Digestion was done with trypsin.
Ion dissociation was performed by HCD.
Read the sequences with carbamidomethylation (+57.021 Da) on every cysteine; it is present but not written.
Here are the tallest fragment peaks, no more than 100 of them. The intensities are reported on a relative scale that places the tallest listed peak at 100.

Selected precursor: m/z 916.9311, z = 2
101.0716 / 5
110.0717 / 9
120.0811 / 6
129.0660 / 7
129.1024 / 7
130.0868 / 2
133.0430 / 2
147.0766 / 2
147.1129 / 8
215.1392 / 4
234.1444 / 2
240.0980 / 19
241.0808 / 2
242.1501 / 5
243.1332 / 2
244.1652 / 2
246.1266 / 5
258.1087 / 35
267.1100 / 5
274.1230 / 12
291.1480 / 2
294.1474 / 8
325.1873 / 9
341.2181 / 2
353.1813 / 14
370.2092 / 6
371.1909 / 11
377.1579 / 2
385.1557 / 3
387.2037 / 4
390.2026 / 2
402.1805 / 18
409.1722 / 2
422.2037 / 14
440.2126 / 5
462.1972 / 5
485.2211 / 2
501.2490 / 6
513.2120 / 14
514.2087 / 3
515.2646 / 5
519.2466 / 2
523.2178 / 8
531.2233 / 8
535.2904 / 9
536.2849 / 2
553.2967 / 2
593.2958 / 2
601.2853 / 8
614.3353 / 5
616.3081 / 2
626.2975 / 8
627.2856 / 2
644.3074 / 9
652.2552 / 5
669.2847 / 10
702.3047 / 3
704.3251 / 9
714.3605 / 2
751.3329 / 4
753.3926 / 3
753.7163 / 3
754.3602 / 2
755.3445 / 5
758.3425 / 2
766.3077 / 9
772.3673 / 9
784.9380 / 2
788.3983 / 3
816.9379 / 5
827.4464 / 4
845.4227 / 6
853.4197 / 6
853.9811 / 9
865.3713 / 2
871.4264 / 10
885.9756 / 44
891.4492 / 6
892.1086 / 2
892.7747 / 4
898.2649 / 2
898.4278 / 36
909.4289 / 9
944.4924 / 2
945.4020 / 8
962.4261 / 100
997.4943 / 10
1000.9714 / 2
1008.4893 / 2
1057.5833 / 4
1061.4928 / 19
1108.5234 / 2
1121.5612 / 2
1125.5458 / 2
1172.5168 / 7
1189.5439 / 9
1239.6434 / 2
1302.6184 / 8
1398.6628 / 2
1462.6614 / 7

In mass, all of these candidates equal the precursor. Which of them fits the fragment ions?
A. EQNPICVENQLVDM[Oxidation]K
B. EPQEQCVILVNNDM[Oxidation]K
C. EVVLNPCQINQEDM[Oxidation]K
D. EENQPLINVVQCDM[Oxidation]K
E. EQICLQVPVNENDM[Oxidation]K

The peptide is EQICLQVPVNENDM[Oxidation]K (E).

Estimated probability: 99%
Peak annotations:
  147.1129 y1
  294.1474 y2
  409.1722 y3
  523.2178 y4
  652.2552 y5
  766.3077 y6
  865.3713 y7
  962.4261 y8
  1061.4928 y9
  1189.5439 y10
  1302.6184 y11
  1462.6614 y12
  258.1087 b2
  371.1909 b3
  531.2233 b4
  644.3074 b5
  772.3673 b6
  871.4264 b7
  129.1024 y1-H2O
  130.0868 y1-NH3
  702.3047 y6-CH4SO
  898.4278 y8-CH4SO
  945.4020 y8-NH3
  997.4943 y9-CH4SO
  1125.5458 y10-CH4SO
  1172.5168 y10-NH3
  1398.6628 y12-CH4SO
  240.0980 b2-H2O
  241.0808 b2-NH3
  353.1813 b3-H2O
  513.2120 b4-H2O
  626.2975 b5-H2O
  627.2856 b5-NH3
  754.3602 b6-H2O
  755.3445 b6-NH3
  853.4197 b7-H2O
  616.3081 a5
  242.1501 internal QI
  246.1266 internal IC-CO
  274.1230 internal IC
  325.1873 internal QVP
  341.2181 internal LQV
  387.2037 internal ICL
  402.1805 internal QIC
  440.2126 internal PVNE
  501.2490 internal CLQV
  515.2646 internal QICL
  669.2847 internal PVNEND
  101.0716 immonium Q
  133.0430 immonium C(cam)